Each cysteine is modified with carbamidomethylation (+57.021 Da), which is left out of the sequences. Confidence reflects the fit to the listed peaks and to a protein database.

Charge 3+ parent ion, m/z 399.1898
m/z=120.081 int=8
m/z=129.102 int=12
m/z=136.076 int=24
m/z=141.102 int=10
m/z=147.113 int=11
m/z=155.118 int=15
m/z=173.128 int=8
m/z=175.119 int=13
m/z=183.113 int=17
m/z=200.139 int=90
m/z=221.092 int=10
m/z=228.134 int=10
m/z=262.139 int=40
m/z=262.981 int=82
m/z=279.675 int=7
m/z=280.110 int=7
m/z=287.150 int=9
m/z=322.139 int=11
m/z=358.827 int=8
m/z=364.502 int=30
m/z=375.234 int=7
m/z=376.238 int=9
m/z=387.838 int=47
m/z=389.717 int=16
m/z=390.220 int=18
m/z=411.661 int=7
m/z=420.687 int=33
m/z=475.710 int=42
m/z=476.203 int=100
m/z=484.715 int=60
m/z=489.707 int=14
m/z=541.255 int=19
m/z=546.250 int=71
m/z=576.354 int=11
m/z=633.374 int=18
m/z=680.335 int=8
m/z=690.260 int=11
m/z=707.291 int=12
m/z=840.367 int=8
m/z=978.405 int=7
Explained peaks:
120.081 → imm(F)
129.102 → y1-H2O
147.113 → y1
200.139 → a2
228.134 → b2
262.139 → y2
420.687 → y6^2
475.710 → y7-H2O^2
476.203 → y7-NH3^2
484.715 → y7^2
541.255 → y8^2
680.335 → y5
840.367 → y6
Call: NIQCFRDDK (0.99)
Modifications: only the fixed ones
Monoisotopic mass: 1194.5452 Da
Error: +2.0 ppm
Explained intensity: 47%
Source protein: SHSP domain-containing protein (MGAL_10B077590, A0A8B6E2A5)
Residues: 55-63
Stretches of unproven order: F5-D7

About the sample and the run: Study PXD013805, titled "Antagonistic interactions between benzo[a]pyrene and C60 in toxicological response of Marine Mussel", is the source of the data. The sample is from Mytilus galloprovincialis. enzyme=trypsin. Which instrument? LTQ Orbitrap Velos.